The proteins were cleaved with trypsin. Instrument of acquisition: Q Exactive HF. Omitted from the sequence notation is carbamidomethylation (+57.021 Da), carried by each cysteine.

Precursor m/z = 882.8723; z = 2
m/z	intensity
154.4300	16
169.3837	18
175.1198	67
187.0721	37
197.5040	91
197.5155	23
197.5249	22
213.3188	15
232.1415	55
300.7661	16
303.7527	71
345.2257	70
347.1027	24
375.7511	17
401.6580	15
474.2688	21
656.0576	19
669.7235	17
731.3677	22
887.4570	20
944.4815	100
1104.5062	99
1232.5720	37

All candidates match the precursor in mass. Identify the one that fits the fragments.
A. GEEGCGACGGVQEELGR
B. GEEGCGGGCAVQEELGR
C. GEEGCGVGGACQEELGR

A.

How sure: 99%
What each peak is:
175.1198	y1
187.0721	b2
232.1415	y2
345.2257	y3
347.1027	internal-EGC
474.2688	y4
731.3677	y6
887.4570	y8
944.4815	y9
1104.5062	y10
1232.5720	y12